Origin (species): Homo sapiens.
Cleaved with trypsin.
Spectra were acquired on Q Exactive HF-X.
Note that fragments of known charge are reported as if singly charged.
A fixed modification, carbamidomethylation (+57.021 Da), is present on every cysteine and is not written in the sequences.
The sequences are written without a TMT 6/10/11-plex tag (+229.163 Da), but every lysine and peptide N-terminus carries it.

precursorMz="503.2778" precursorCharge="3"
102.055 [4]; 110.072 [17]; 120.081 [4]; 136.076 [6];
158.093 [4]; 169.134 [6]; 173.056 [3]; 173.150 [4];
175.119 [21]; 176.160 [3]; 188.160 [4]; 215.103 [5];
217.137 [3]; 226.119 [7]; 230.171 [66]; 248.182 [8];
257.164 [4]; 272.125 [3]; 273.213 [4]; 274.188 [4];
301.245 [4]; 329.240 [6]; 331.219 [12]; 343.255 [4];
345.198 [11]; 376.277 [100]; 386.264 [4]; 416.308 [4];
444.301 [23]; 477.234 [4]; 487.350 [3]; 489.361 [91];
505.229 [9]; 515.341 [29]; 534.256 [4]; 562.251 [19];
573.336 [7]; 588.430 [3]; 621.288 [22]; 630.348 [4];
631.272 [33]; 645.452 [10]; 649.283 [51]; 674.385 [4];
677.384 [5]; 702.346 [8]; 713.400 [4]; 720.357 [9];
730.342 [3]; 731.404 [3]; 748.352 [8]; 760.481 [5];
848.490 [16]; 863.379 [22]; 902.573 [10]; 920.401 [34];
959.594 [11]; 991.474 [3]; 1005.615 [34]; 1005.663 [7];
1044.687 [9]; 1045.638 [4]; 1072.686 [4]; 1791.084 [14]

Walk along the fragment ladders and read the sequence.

Precursor neutral mass is 1506.812 Da (m/z 503.2778, charge state 3+).

y series read C-terminus first; origin at water plus a proton (19.018):
y1 376.277: +357.259 = K(+229.16)
y2 489.361: +113.084 = L/I
y3 588.430: +99.069 = V
y4 645.452: +57.022 = G
y5 760.481: +115.029 = D
Delta (MH+ - last y): 747.34 = a stretch that the mass alone does not identify

b ladder, read from the N-terminal end, beginning with a proton (1.007):
b1 345.198: +344.191 = D with the terminal +229.16
b2 505.229: +160.031 = C(+57.02)
b3 562.251: +57.022 = G
b4 649.283: +87.032 = S
b5 748.352: +99.069 = V
b6 863.379: +115.027 = D
b7 920.401: +57.022 = G
Step from the final b ion to the whole peptide (MH+ - H2O): 569.41 = a stretch that the mass alone does not identify

The sequence assigned to this spectrum is DCGSVDGVIK, and its computed mass is 1506.812 Da. Telling L from I takes more than these masses.

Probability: 99%
Fragment matches:
173.06  int. DG
215.10  int. VD
230.17  intact tag
272.13  int. VDG
345.20  b1
376.28  y1
477.23  a2
489.36  y2
505.23  b2
534.26  a3
562.25  b3
588.43  y3
621.29  a4
631.27  b4-H2O
645.45  y4
649.28  b4
720.36  a5
730.34  b5-H2O
748.35  b5
760.48  y5
863.38  b6
920.40  b7